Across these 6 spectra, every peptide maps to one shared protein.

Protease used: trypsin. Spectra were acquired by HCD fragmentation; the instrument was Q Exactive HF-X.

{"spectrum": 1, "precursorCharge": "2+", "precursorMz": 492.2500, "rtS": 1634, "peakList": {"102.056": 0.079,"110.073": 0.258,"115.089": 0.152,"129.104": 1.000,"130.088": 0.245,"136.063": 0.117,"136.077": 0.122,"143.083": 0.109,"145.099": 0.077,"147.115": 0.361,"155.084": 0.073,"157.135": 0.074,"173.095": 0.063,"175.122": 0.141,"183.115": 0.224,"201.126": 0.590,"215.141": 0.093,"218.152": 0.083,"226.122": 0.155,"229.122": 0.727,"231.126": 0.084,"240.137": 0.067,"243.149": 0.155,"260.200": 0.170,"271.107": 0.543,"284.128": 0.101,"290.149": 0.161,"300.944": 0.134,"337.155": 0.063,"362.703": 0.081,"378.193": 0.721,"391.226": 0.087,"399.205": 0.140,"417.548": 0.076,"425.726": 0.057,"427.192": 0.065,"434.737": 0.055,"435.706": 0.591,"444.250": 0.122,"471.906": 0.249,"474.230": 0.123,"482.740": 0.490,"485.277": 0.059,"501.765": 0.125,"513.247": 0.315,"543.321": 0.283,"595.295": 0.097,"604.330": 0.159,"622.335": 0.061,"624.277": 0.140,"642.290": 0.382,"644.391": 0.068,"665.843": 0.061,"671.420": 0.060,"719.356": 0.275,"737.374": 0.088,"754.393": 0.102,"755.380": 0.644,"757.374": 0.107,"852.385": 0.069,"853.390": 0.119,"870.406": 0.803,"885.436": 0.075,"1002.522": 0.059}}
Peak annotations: 271.107 = y2 +HD; 399.205 = y3 +K; 513.247 = y4 +N; 642.290 = y5 +E; 755.380 = y6 +L; 378.193 = y6^2; 870.406 = y7 +D; 435.706 = y7^2; 229.122 = b2 +ID; 425.726 = b7^2; 624.277 = y5-H2O; 737.374 = y6-H2O; 427.192 = y7-NH3^2; 201.126 = a2; 243.149 = NK internal; 485.277 = LENK internal; 102.056 = Imm-E; 110.073 = Imm-H
Peptide candidates: {"IDLENKHD": "almost certain, 99%"}

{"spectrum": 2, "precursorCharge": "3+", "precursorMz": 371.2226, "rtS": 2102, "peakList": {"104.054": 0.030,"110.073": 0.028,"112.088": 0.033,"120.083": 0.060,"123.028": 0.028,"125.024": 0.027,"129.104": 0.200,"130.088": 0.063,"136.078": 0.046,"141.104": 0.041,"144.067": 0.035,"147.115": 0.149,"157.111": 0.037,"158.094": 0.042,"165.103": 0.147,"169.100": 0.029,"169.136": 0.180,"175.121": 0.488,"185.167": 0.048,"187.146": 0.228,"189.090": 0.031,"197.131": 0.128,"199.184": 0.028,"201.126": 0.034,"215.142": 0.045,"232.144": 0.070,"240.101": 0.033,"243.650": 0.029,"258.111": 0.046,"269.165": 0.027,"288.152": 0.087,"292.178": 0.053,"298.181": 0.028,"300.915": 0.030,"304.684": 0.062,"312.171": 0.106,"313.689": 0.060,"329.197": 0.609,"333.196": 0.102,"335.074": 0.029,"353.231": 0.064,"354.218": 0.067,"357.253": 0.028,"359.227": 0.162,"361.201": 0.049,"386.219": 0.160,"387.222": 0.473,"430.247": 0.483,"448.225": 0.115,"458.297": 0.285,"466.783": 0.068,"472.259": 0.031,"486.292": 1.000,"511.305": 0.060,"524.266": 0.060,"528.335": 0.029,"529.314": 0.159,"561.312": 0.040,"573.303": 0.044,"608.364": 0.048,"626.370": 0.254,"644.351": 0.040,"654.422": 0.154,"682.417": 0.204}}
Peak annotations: 175.121 = y1 +R; 232.144 = y2 +G; 329.197 = y3 +P; 165.103 = y3^2; 430.247 = y4 +T; 529.314 = y5 +V; 626.370 = y6 +P; 313.689 = y6^2; 288.152 = b2 +RM; 387.222 = b3 +V; 486.292 = b4 +V; 243.650 = b4^2; 292.178 = b5^2 +P; 682.417 = b6 +V; 157.111 = y1-H2O; 158.094 = y1-NH3; 312.171 = y3-NH3; 511.305 = y5-H2O; 608.364 = y6-H2O; 304.684 = y6-H2O^2; 354.218 = y7-H2O^2; 333.196 = b6-NH3^2; 359.227 = a3; 458.297 = a4; 654.422 = a6; 169.136 = VP-CO internal; 197.131 = VP internal; 201.126 = VT internal; 298.181 = PVT internal; 104.054 = Imm-M; 112.088 = Imm-R-NH3
Peptide candidates: {"RMVVPVTPGR": "almost certain, 99%"}

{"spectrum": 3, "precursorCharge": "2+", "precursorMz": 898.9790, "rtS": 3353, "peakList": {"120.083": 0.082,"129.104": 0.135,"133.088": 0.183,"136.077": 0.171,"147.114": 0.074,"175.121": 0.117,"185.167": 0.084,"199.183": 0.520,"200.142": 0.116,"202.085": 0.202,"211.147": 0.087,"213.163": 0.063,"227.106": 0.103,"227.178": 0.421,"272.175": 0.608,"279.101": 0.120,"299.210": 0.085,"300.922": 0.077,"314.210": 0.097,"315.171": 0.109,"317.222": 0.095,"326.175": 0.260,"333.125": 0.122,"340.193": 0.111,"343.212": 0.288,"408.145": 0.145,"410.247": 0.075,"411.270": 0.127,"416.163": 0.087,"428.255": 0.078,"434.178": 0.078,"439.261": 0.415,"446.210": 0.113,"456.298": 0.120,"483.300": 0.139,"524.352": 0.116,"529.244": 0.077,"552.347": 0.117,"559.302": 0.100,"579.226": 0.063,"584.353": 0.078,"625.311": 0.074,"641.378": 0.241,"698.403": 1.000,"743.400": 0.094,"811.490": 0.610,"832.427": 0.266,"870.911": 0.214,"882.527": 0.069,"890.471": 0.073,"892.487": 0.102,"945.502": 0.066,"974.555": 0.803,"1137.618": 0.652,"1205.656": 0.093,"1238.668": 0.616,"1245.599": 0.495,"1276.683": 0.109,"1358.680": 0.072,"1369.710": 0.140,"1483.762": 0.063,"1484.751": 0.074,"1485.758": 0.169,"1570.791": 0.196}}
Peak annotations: 175.121 = y1 +R; 272.175 = y2 +P; 343.212 = y3 +A; 456.298 = y4 +L; 584.353 = y5 +Q; 641.378 = y6 +G; 698.403 = y7 +G; 811.490 = y8 +L; 974.555 = y9 +Y; 1137.618 = y10 +Y; 1238.668 = y11 +T; 1369.710 = y12 +M; 1483.762 = y13 +N; 1570.791 = y14 +S; 227.178 = b2 +IL; 314.210 = b3 +S; 428.255 = b4 +N; 559.302 = b5 +M; 410.247 = b4-H2O; 199.183 = a2; 890.471 = p-NH3^2; 202.085 = SN internal; 315.171 = LSN internal; 333.125 = SNM internal; 434.178 = SNMT internal; 446.210 = LSNM internal; 136.077 = Imm-Y
Peptide candidates: {"ILSNMTYYLGGQLAPR": "highly likely, 90%"}

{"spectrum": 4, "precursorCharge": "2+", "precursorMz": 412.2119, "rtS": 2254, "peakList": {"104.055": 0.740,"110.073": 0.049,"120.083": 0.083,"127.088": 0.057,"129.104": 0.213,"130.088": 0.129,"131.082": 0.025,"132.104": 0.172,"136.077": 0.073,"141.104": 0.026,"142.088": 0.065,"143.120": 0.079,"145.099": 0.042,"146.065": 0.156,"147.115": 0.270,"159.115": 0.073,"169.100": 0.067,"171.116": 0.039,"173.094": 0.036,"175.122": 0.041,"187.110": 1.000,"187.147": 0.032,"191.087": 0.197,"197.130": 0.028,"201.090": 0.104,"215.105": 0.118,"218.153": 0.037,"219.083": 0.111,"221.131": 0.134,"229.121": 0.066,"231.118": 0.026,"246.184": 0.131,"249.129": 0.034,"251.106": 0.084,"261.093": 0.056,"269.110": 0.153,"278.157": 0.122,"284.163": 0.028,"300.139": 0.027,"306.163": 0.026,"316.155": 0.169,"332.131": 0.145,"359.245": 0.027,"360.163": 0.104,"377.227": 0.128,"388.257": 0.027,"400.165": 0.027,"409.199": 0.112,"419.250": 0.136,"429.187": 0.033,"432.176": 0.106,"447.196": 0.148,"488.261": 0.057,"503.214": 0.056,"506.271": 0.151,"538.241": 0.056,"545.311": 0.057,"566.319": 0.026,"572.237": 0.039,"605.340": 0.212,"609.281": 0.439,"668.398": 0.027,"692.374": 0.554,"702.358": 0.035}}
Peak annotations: 147.115 = y1 +K; 246.184 = y2 +V; 377.227 = y3 +M; 506.271 = y4 +E; 605.340 = y5 +V; 692.374 = y6 +S; 219.083 = b2 +MS; 447.196 = b4 +VE; 129.104 = y1-H2O; 130.088 = y1-NH3; 488.261 = y4-H2O; 300.139 = b3-H2O; 429.187 = b4-H2O; 191.087 = a2; 316.155 = SVE internal; 360.163 = VEM internal; 104.055 = Imm-M
Peptide candidates: {"MSVEMVK": "almost certain, 99%"}

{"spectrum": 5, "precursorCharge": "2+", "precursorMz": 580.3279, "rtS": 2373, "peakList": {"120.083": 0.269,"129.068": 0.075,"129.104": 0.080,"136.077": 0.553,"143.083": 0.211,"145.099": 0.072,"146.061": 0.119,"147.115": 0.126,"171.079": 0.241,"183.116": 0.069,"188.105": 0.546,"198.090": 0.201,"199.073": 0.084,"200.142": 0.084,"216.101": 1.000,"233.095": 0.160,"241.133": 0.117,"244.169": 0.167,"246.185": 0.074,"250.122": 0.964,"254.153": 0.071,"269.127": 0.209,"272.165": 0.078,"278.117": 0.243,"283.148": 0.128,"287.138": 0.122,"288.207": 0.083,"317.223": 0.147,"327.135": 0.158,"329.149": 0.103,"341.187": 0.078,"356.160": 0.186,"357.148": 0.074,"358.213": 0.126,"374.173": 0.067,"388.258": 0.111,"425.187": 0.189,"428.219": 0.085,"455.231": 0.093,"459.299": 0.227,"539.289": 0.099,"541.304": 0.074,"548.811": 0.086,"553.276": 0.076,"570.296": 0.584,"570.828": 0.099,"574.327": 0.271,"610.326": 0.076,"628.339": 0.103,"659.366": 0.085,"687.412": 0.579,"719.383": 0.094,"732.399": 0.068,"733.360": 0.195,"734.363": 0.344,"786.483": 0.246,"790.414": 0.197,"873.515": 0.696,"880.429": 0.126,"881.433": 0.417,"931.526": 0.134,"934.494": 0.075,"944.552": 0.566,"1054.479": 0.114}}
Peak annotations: 147.115 = y1 +K; 246.185 = y2 +V; 317.223 = y3 +A; 388.258 = y4 +A; 459.299 = y5 +A; 574.327 = y6 +D; 687.412 = y7 +I; 786.483 = y8 +V; 873.515 = y9 +S; 944.552 = y10 +A; 216.101 = b2 +NT; 287.138 = b3 +A; 374.173 = b4 +S; 129.104 = y1-H2O; 198.090 = b2-H2O; 199.073 = b2-NH3; 269.127 = b3-H2O; 356.160 = b4-H2O; 357.148 = b4-NH3; 455.231 = b5-H2O; 188.105 = a2; 143.083 = AA internal; 329.149 = DAAA internal
Peptide candidates: {"NTASVIDAAAVK": "almost certain, 99%"}

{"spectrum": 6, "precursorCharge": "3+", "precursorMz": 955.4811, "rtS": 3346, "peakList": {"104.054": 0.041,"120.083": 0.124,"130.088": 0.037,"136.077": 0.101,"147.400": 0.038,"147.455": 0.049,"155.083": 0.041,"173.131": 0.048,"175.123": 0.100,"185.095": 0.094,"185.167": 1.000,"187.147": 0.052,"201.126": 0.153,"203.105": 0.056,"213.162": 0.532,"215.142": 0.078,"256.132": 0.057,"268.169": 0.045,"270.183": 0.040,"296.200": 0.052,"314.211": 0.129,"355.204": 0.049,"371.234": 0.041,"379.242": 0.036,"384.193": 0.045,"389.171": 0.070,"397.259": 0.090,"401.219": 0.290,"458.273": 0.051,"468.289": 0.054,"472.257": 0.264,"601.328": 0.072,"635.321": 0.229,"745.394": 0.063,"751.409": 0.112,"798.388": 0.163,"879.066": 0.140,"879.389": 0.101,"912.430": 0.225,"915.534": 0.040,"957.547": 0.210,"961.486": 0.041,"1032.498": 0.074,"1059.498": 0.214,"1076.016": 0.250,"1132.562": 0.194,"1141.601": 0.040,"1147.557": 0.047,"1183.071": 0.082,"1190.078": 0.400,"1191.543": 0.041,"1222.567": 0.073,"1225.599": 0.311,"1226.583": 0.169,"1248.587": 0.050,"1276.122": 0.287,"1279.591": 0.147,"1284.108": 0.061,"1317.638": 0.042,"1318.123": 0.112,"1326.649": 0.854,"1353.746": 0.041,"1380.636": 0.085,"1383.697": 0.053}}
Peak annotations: 175.123 = y1 +R; 401.219 = y3 +PE; 472.257 = y4 +A; 635.321 = y5 +Y; 798.388 = y6 +Y; 912.430 = y7 +N; 1059.498 = y8 +F; 1222.567 = y9 +Y; 1279.591 = y10 +G; 1380.636 = y11 +T; 1032.498 = y17^2; 1076.016 = y18^2 +S; 1132.562 = y19^2 +I; 1190.078 = y20^2 +D; 1225.599 = y21^2 +A; 1276.122 = y22^2 +T; 1326.649 = y23^2 +T; 213.162 = b2 +VI; 314.211 = b3 +T; 601.328 = b6 +TAD; 957.547 = b9 +ISR; 1353.746 = b13; 384.193 = y3-NH3; 1317.638 = y23-H2O^2; 1318.123 = y23-NH3^2; 296.200 = b3-H2O; 468.289 = b5-H2O; 185.167 = a2; 155.083 = PG internal; 173.131 = IS-CO internal; 185.095 = TT-H2O internal; 187.147 = IT-CO internal; 201.126 = IS internal; 203.105 = TT internal; 215.142 = IT internal; 268.169 = PGL internal; 389.171 = TTAD internal; 104.054 = Imm-M; 120.083 = Imm-F; 136.077 = Imm-Y
Peptide candidates: {"VITTADISRPGLEMTGYFNYYAPER": "almost certain, 99%"}

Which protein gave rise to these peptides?
HPr kinase/phosphorylase (hprK, A0AB35FYP4, Leuconostoc gelidum).

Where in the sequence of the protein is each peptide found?
VITTADISRPGLEMTGYFNYYAPER (29-53), ILSNMTYYLGGQLAPR (121-136), RMVVPVTPGR (264-273), NTASVIDAAAVK (274-285), MSVEMVK (303-309), IDLENKHD (313-320).

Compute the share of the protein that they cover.
24% coverage, from 78 of 320 residues.